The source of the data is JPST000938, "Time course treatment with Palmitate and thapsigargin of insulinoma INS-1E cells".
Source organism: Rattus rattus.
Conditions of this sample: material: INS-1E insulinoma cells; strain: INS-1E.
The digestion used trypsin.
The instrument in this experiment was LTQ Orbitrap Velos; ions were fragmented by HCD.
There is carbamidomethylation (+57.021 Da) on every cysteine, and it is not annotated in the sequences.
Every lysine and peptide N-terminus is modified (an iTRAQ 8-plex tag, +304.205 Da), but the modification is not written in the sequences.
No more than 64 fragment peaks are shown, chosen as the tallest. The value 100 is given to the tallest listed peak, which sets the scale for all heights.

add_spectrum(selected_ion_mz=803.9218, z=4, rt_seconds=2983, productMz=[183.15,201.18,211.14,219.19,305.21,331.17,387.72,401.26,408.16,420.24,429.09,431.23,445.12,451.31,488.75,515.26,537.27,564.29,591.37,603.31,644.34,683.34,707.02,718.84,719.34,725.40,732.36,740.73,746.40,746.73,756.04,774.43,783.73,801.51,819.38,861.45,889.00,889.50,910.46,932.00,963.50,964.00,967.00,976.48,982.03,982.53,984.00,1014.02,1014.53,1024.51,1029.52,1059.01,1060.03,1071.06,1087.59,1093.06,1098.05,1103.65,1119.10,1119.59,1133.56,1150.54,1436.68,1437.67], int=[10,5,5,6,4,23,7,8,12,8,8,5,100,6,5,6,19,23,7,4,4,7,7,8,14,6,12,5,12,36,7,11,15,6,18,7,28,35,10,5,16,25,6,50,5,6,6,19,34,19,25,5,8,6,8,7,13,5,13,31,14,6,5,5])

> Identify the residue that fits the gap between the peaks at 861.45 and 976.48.
The two peaks differ by 115.03; this matches aspartate (D), residue mass 115.03.

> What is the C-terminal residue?
R (arginine).

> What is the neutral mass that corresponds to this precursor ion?
3211.658 Da, i.e. (m/z − 1.00728) × 4.

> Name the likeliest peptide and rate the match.
DSGPLSDPITGKPYM[+15.9949]PLSEAEEVR (prob. 99%)

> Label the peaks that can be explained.
976.48 is b7 | 889.50 is b12²⁺ M+1 | 1014.53 is y15²⁺ M+1 | 1119.59 is y17²⁺ M+1 | 889.00 is b12²⁺ | 964.00 is y14²⁺ M+1 | 1029.52 is y9 | 564.29 is b3 | 1014.02 is y15²⁺ | 819.38 is y7 | 963.50 is y14²⁺ | 719.34 is y12²⁺ M+1 | 1119.10 is y17²⁺ | 746.40 is y17³⁺ | 732.36 is y6 | 408.16 is internal PYM[+15.9949] | 774.43 is b5 | 718.84 is y12²⁺ | 420.24 is b1 | 861.45 is b6 | 591.37 is internal TGK | 982.53 is y15-CH4SO²⁺ M+1 | 801.51 is internal PITGK | 515.26 is y9²⁺ | 1437.67 is y12 M+1 | 982.03 is y15-CH4SO²⁺ | 1436.68 is y12 | 305.21 is tag ion | 603.31 is y5

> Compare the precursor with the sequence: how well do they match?
The calculated value is m/z 803.9206, and the resulting error is +1.5 ppm.

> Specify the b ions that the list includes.
b1, b3, b5, b6, b7 and b12.

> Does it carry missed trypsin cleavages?
None.

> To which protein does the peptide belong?
ATP-dependent RNA helicase DHX30 (Dhx30, Q5BJS0, Rattus norvegicus), residues 389 to 412.